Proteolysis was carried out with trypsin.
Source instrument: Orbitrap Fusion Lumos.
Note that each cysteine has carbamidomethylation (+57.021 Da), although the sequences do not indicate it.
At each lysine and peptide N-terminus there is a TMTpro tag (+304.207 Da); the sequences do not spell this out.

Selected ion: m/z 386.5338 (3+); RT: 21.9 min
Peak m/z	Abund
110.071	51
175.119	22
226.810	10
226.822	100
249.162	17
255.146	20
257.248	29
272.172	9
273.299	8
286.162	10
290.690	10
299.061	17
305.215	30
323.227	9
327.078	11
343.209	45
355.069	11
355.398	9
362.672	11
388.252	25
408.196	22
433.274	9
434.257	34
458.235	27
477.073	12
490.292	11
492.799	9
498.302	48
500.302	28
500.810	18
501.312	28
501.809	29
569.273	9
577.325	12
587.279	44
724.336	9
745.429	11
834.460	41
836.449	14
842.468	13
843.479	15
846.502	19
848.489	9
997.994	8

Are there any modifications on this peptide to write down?
Yes: formylation on T1.

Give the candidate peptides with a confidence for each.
{"T(fo)HEDAPR": 0.90}

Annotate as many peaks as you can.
[(110.071, "imm H"), (175.119, "y1"), (255.146, "y2-NH3"), (272.172, "y2"), (286.162, "b2++"), (305.215, "cleaved tag"), (343.209, "y3"), (362.672, "y6++"), (408.196, "b4++"), (434.257, "b1"), (458.235, "y4"), (569.273, "y5-H2O"), (587.279, "y5"), (724.336, "y6")]

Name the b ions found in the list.
b1, b2 and b4.

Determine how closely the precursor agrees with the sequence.
The error is -0.1 ppm relative to the theoretical m/z of 386.5339.

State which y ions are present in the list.
y1, y2, y3, y4, y5 and y6.